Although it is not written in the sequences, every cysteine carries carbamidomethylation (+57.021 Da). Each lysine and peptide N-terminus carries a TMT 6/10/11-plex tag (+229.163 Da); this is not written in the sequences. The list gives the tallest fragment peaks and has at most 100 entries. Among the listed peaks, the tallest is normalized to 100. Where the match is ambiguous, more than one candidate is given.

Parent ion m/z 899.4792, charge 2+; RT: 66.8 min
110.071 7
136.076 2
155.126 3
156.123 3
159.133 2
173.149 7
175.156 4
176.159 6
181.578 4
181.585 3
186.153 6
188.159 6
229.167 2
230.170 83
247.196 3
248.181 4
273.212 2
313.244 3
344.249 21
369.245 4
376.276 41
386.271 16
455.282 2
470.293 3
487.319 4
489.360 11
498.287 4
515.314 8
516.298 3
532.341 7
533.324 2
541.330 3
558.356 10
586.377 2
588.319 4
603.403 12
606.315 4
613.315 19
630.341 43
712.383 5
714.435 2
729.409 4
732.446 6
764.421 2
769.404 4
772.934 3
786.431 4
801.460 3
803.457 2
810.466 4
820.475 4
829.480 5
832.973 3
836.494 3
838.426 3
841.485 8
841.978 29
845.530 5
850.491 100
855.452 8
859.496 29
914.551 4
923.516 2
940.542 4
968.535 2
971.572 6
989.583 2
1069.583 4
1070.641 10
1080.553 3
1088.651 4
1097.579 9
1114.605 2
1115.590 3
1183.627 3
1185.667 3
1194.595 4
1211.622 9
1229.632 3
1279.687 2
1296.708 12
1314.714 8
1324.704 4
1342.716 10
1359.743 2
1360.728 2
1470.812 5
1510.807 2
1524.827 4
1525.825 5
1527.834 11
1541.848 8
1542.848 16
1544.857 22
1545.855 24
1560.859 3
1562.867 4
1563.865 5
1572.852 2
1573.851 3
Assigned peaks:
376.276,y1
489.360,y2
603.403,y3
732.446,y4
845.530,y5
386.271,b1
515.314,b2
630.341,b3
729.409,b4
786.431,b5
586.377,y3-NH3
714.435,y4-H2O
914.551,y6-H3PO4
971.572,y7-H3PO4
1070.641,y8-H3PO4
1185.667,y9-H3PO4
1314.714,y10-H3PO4
498.287,b2-NH3
613.315,b3-NH3
712.383,b4-NH3
769.404,b5-NH3
855.452,b6-H3PO4
968.535,b7-H3PO4
1097.579,b8-H3PO4
1211.622,b9-H3PO4
606.315,b9-H3PO4²⁺
1324.704,b10-H3PO4
487.319,a2
850.491,precursor-H3PO4²⁺
230.170,cleaved tag
Suggested sequence: REDVGS(+79.97)LENIK
Conf.: confident, 99%
PTMs: phosphorylation on S6
Theoretical neutral mass: 1796.9439 Da
Share of listed intensity explained: 52%
From protein: Uncharacterized protein (PF3D7_1104300, Q8IIV9)
Precursor neutral mass: 1796.944 Da
Residues whose order the peaks leave open: none

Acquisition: This one is from Plasmodium falciparum 3D7. Conditions of this sample: strain: 3D7 DiCre PP7-HA:loxP; material: schizonts (saponin-lysed parasite pellet); medium: RPMI 1640 with Albumax II in human erythrocytes; extract: SMOAC phosphopeptide enrichment, basic reversed-phase fractionation; tmt channels: vehicle (DMSO) vs rapamycin-induced PP7 disruption, 5 each; fraction: fraction 4. Digestion of the proteins employed trypsin. Precursors were fragmented using HCD; instrument: Orbitrap Eclipse.